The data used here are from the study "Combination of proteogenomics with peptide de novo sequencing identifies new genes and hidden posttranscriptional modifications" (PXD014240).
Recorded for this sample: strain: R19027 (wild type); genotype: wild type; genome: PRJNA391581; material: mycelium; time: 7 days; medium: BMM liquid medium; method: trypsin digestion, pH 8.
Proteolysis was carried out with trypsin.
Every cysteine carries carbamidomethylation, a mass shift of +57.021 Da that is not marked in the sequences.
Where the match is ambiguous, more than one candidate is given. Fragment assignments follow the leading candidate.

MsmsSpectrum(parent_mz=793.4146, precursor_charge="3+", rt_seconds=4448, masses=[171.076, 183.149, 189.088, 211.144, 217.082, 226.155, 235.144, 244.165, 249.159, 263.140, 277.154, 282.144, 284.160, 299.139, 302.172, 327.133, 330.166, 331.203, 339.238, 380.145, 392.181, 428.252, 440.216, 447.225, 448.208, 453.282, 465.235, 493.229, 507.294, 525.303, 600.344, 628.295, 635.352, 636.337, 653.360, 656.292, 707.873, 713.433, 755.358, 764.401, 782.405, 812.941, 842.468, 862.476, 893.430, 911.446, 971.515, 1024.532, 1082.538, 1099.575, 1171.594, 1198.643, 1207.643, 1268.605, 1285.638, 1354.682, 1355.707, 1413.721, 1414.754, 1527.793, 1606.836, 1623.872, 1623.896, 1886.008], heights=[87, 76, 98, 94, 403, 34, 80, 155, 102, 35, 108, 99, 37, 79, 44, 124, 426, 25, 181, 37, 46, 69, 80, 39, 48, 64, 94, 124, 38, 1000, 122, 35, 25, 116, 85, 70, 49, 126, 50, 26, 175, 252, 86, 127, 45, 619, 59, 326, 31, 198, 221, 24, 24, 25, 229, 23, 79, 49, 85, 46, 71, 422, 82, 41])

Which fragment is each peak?
183.15 -> internal-PL-CO | 189.09 -> a2 | 211.14 -> internal-PL | 217.08 -> b2 | 226.16 -> y2-H2O | 235.14 -> internal-YV-CO | 244.17 -> y2 | 249.16 -> internal-LY-CO | 263.14 -> internal-YV | 277.15 -> internal-LY | 282.14 -> internal-PPS | 299.14 -> internal-YY-CO | 302.17 -> a3 | 327.13 -> internal-YY | 330.17 -> b3 | 331.20 -> y3 | 339.24 -> internal-PLK | 392.18 -> internal-DLY | 428.25 -> y4 | 440.22 -> internal-LYY | 447.23 -> y8-H2O²⁺ | 453.28 -> internal-PLKN | 465.24 -> a4 | 493.23 -> b4 | 507.29 -> y5-H2O | 525.30 -> y5 | 628.30 -> a5 | 635.35 -> y6-H2O | 636.34 -> y6-NH3 | 653.36 -> y6 | 656.29 -> b5 | 713.43 -> internal-PLKNFI | 755.36 -> b6 | 764.40 -> y7-H2O | 782.41 -> y7 | 893.43 -> y8-H2O | 911.45 -> y8 | 1024.53 -> y9 | 1171.59 -> y10 | 1207.64 -> b10 | 1268.61 -> y11-NH3 | 1285.64 -> y11 | 1413.72 -> y12 | 1606.84 -> y14-NH3 | 1623.87 -> y14 | 1886.01 -> y16

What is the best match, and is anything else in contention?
{"TDLYYVPLKNFIEEQPPSPK": "99%"}

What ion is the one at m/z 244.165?
m/z 244.165 represents y2, namely the last 2 residues (PK), charge 1+.

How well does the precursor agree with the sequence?
The calculated value is m/z 793.4141, and the resulting error is +0.6 ppm.

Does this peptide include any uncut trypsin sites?
The sequence shows 1: after K9.

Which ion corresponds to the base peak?
m/z 525.303 is due to y5, that is, the last 5 residues (PPSPK), charge 1+.